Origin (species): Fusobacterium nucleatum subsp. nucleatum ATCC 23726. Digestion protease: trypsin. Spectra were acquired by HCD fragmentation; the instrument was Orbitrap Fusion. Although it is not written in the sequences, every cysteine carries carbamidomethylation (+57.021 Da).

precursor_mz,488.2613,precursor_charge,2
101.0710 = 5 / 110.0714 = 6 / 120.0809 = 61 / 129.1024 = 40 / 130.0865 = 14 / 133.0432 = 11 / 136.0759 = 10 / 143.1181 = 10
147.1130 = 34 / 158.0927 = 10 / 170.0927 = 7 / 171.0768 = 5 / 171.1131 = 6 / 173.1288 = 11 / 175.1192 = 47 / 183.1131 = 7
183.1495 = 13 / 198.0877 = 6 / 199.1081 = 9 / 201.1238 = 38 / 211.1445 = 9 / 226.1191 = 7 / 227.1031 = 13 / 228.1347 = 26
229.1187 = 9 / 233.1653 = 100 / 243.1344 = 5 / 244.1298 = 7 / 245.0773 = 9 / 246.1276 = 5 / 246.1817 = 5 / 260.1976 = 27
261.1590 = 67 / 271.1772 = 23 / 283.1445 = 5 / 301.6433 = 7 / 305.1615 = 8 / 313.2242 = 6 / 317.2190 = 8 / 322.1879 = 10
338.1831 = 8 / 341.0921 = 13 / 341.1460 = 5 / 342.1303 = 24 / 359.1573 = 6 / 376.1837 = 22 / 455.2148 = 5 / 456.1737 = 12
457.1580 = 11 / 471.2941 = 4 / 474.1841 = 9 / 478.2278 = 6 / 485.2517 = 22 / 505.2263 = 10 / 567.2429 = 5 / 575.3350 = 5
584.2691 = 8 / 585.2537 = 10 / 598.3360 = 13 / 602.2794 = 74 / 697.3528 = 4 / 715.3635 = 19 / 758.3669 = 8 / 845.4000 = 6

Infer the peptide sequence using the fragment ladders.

At charge 2+, a precursor m/z of 488.2613 gives a neutral mass of 974.508 Da.

y ions: C-terminus first, starting mass water plus a proton (19.018):
y1 147.1130: +128.0952 = K
y3 376.1837: +229.0707 = a gap (could be D + N, in either order)
y4 505.2263: +129.0426 = E
y5 602.2794: +97.0531 = P
Delta mass, final y ion to intact peptide (MH+): 373.24 = a gap of unknown composition

In the b series, reading runs from the N-terminus and begins at a proton (1.007):
b2 261.1590: +260.1517 = a gap (could be F + L/I, in either order)
b4 471.2941: +210.1351 = a gap (could be L/I + P, in either order)
b6 715.3635: +244.0694 = a gap (could be D + E, or M(+15.99) + P, in either order)
Delta (MH+ - H2O - last b): 242.14 = a gap (could be E + L/I, or K + N, in either order)

From b 261.1590, y 602.2794 and the neutral mass: 113.08 = L/I
From b 715.3635, y 376.1837 and the neutral mass: 115.02 = D
From b 715.3635, y 147.1130 and the neutral mass: 114.05 = N

That gives [gap 260.1517]LPEDNK; these steps do not settle the rest. Each L may be isoleucine.

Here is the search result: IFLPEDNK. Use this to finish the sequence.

IF weighs 260.152, for the gap of 260.1517.
Its calculated mass is 974.507 Da, and the precursor gives 974.508.

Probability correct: 0.99
Annotation:
147.1130	y1
376.1837	y3
505.2263	y4
602.2794	y5
301.6433	y5++
261.1590	b2
471.2941	b4
715.3635	b6
129.1024	y1-H2O
130.0865	y1-NH3
244.1298	y2-NH3
359.1573	y3-NH3
584.2691	y5-H2O
585.2537	y5-NH3
845.4000	y7-NH3
697.3528	b6-H2O
233.1653	a2
183.1495	internal-LP-CO
199.1081	internal-PE-CO
211.1445	internal-LP
227.1031	internal-PE
245.0773	internal-ED
342.1303	internal-PED
455.2148	internal-LPED
456.1737	internal-PEDN
120.0809	immonium F